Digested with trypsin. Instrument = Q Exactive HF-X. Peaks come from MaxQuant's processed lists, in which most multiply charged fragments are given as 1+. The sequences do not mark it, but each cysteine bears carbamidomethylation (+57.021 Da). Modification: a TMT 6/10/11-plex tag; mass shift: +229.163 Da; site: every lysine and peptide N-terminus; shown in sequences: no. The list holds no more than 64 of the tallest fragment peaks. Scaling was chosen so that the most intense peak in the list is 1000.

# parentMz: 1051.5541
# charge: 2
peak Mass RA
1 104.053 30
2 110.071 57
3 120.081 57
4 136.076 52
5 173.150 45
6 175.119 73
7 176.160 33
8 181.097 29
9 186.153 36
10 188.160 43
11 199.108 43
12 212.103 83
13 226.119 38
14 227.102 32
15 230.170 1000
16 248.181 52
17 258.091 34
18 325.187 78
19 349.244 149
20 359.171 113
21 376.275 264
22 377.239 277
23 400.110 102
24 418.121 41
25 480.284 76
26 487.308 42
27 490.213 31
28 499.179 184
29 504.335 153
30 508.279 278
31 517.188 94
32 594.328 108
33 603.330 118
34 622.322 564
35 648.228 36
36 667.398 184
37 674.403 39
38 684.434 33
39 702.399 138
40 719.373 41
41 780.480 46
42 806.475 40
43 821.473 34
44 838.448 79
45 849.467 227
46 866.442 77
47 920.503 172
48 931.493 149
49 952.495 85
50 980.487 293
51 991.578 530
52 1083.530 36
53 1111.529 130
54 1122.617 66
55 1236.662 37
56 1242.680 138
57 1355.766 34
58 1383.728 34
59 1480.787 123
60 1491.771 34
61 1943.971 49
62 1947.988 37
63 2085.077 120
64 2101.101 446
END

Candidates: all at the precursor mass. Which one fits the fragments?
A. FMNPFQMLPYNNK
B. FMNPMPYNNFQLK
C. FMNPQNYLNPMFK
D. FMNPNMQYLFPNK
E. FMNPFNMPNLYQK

Which one? E, FMNPFNMPNLYQK. For the b and y ions, the match counts are 9 for A, 7 for B, 7 for C, 7 for D and 16 for E.

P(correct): 99%
Peak labels: 104.053 = immonium M, 120.081 = immonium F, 136.076 = immonium Y, 212.103 = internal NP, 230.170 = whole tag, 325.187 = internal PNL, 349.244 = a1, 359.171 = internal NPF, 376.275 = y1, 377.239 = b1, 480.284 = a2, 487.308 = y2-NH3, 490.213 = internal MNPF, 504.335 = y2, 508.279 = b2, 594.328 = a3, 622.322 = b3, 667.398 = y3, 719.373 = b4, 780.480 = y4, 838.448 = a5, 866.442 = b5, 952.495 = a6, 980.487 = b6, 991.578 = y6, 1083.530 = a7, 1111.529 = b7, 1122.617 = y7, 1236.662 = y8, 1383.728 = y9, 1480.787 = y10